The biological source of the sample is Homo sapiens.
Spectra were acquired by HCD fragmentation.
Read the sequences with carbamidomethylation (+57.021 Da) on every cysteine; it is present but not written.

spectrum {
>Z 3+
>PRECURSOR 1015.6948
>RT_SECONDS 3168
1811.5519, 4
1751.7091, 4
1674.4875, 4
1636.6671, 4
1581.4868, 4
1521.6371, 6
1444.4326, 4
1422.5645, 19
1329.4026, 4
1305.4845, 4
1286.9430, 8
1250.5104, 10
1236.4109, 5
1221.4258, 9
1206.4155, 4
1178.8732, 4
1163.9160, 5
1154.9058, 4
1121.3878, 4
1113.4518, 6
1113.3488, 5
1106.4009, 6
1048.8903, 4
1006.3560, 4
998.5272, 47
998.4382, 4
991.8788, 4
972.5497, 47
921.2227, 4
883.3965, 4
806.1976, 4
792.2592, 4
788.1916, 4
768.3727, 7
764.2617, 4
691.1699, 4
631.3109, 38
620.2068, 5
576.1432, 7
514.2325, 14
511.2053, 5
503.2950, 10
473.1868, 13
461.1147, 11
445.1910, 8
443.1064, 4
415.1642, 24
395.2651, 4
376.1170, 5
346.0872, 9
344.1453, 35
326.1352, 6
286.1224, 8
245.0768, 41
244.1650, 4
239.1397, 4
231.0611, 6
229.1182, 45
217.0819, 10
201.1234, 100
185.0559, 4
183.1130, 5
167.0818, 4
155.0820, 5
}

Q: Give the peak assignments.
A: 631.3109 = y6, 768.3727 = y7 +H, 883.3965 = y8 +D, 998.4382 = y9 +D, 1113.4518 = y10 +D, 1250.5104 = y11 +H, 1422.5645 = y13 +GD, 1521.6371 = y14 +V, 1636.6671 = y15 +D, 1751.7091 = y16 +D, 1048.8903 = y19++ +DDD, 1106.4009 = y20++ +D, 1163.9160 = y21++ +D, 1221.4258 = y22++ +D, 1286.9430 = y23++ +M, 229.1182 = b2 +DL, 344.1453 = b3 +D, 473.1868 = b4 +E, 1154.9058 = y21-H2O++, 326.1352 = b3-H2O, 201.1234 = a2, 445.1910 = a4, 155.0820 = internal PG, 217.0819 = internal DE-CO, 231.0611 = internal DD, 245.0768 = internal DE, 286.1224 = internal PGM, 346.0872 = internal DDD, 376.1170 = internal DEM, 415.1642 = internal PGME, 461.1147 = internal DDDD, 514.2325 = internal PGMEV

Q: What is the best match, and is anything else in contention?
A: DLDEMDDDDDDDDVGDHDDDHPGMEVV (confident)